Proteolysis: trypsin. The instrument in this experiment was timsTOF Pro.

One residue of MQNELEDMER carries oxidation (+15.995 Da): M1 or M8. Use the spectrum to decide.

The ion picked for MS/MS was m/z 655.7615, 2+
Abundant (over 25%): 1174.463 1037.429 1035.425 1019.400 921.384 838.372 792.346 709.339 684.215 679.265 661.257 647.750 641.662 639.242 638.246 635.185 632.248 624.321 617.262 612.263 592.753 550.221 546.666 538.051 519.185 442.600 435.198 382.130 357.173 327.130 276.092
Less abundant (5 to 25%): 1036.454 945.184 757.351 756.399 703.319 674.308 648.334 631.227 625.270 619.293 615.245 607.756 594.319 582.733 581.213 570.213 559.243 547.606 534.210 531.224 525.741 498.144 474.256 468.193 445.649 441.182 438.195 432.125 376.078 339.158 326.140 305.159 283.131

It sits on M1: M[+15.9949]QNELEDMER. Ion evidence (y3+ at 435.198, y5+ at 679.265 and y8+ at 1035.425) fits M1, not M8.

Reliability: firm, 99%
Ion assignments: b2+ (276.09), b3-CH4SO+ (326.14), int NEL (357.17), y3+ (435.20), b4+ (519.19), y4+ (550.22), b5-NH3+ (615.25), y5-H2O+ (661.26), y5+ (679.27), y6+ (792.35), y7+ (921.38), y8+ (1035.43)